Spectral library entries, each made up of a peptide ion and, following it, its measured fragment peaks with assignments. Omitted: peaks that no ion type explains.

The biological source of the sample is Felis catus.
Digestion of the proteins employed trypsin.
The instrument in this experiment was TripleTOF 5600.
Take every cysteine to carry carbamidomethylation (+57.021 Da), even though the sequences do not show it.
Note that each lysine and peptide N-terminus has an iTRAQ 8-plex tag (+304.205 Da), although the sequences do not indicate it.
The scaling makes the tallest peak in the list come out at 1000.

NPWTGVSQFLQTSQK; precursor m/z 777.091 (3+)
284.139|59 = int(PW);419.254|1000 = b1;451.314|356 = y1;516.307|85 = b2;562.353|72 = y2-NH3;579.371|69 = y2;666.403|169 = y3;674.389|77 = a3;
702.384|120 = b3;767.443|252 = y4;803.428|117 = b4;842.441|179 = b5-H2O;860.443|286 = b5;878.481|75 = y5-NH3;895.506|84 = y5;959.503|195 = b6;
1008.589|62 = y6;1028.527|59 = b7-H2O;1156.599|90 = b8-H2O;1174.594|112 = b8;1321.672|62 = b9
Est. probability: 99%

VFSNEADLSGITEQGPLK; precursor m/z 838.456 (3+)
231.099|156 = int(TE);404.281|1000 = b1;451.320|830 = y1;551.347|429 = b2;564.398|222 = y2;638.388|195 = b3;661.443|542 = y3;718.486|689 = y4;
829.498|202 = y5-NH3;881.466|212 = b5;952.503|206 = b6;1067.520|996 = b7;1180.611|212 = b8;1324.667|218 = b10
Est. probability: 99%

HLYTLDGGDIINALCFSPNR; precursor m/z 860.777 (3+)
136.074|126 = Y immonium;175.118|188 = y1;299.171|167 = int(INA);345.101|126 = int(DGGD);369.187|302 = y3-NH3;386.215|311 = y3;410.236|105 = b4++;414.274|230 = a1;
442.270|806 = b1;473.244|474 = y4;555.356|472 = b2;620.312|353 = y5;718.412|289 = b3;780.335|709 = y6;801.456|273 = b4-H2O;893.424|450 = y7;
964.459|138 = y8;1047.576|435 = b6;1078.511|732 = y9;1191.604|191 = y10;1276.644|1000 = b9
Est. probability: 99%

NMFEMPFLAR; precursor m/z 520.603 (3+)
104.054|180 = M immonium;158.093|125 = y1-NH3;175.119|408 = y1;217.135|315 = int(PF-CO);229.131|108 = y2-NH3;245.128|252 = int(PF);359.239|142 = y3;419.254|1000 = b1;
506.299|142 = y4;522.301|229 = a2;550.288|559 = b2;603.369|481 = y5;669.371|104 = a3;826.408|173 = b4;863.461|106 = y7
Est. probability: 99%